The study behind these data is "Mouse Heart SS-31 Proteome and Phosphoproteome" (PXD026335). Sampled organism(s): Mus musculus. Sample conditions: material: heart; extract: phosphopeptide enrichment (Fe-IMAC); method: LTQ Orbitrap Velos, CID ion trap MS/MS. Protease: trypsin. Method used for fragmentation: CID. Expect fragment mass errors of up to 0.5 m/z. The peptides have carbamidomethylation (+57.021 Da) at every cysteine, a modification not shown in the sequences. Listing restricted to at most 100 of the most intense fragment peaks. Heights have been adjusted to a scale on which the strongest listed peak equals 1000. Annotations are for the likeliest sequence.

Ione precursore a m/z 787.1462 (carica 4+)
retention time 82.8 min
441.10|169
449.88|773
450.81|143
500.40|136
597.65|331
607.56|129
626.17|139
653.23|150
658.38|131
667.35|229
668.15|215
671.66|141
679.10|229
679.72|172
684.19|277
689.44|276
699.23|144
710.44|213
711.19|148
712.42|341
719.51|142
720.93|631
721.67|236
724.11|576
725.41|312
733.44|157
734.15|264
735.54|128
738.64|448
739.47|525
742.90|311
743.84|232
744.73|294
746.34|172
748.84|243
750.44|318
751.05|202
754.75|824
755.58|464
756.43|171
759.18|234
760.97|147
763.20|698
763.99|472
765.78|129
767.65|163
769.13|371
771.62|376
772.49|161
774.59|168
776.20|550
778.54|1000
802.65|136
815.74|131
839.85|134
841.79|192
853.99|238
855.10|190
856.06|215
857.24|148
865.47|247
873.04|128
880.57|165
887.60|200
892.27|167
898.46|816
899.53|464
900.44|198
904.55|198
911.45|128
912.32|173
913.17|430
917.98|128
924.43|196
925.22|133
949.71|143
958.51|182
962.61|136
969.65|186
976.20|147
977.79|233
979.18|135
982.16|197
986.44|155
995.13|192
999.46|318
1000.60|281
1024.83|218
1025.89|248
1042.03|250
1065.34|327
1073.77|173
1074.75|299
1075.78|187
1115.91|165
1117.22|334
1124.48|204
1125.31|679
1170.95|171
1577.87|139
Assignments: 449.88 y8²⁺ | 500.40 y9²⁺ | 597.65 b10²⁺ | 689.44 b6 | 720.93 y13²⁺ | 750.44 b20³⁺ | 898.46 y8 | 899.53 y8+i | 999.46 y9 | 1024.83 b18²⁺ | 1124.48 b20²⁺ | 1577.87 b14
Assignment: (+27.99)-ALSDHHVYLEGTLLKPNMVTPGHACTQK
Estimated confidence: 0.70
Other contenders: none of these [0.30]